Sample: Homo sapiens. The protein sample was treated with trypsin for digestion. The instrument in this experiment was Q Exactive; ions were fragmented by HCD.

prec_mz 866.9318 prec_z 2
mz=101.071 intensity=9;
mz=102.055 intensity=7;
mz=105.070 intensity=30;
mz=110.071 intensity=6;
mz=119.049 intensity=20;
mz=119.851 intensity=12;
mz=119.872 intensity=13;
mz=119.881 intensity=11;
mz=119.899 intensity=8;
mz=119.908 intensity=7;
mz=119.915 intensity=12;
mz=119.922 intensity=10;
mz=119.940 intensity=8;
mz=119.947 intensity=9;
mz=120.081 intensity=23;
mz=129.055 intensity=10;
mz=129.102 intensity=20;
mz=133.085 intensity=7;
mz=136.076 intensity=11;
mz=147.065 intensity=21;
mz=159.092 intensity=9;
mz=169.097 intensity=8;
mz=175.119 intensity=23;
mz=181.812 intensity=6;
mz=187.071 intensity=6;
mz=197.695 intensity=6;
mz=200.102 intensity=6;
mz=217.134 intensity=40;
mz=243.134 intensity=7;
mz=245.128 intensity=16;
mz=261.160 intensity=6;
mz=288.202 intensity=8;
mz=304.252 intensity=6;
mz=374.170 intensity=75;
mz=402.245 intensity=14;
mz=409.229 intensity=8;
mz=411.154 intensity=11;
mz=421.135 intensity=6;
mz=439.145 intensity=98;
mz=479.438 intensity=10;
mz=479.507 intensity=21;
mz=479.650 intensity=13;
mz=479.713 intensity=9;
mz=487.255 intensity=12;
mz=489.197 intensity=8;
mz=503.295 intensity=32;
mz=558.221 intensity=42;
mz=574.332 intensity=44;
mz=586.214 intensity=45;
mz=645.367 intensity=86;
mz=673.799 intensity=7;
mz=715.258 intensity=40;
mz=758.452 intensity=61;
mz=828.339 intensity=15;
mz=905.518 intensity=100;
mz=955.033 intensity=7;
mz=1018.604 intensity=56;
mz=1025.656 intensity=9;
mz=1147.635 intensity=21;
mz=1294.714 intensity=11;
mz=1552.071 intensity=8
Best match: (pyro)-QDDPFELFIAATNIR, high
PTMs: cyclisation to pyroglutamate on the N-terminus
Chemical formula: C79H117N19O25
Theoretical neutral mass: 1731.8468 Da
Error: +1.3 ppm
Matched intensity: 71%
Bond coverage: 11 of 14
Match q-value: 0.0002
Source protein: RNA cytidine acetyltransferase (NAT10, Q9H0A0)
Order taken from the database: Q1-P4
Annotation: 101.071 [imm Q] | 102.055 [imm E] | 120.081 [imm F] | 175.119 [y1+] | 217.134 [int(PF-CO)] | 243.134 [int(EL)] | 245.128 [int(PF)] | 261.160 [int(LF)] | 288.202 [y2+] | 374.170 [int(PFE)] | 402.245 [y3+] | 411.154 [a4+] | 421.135 [b4-H2O+] | 439.145 [b4+] | 487.255 [int(PFEL)] | 489.197 [int(DPFE)] | 503.295 [y4+] | 558.221 [a5+] | 574.332 [y5+] | 586.214 [b5+] | 645.367 [y6+] | 715.258 [b6+] | 758.452 [y7+] | 828.339 [b7+] | 905.518 [y8+] | 1018.604 [y9+] | 1294.714 [y11+]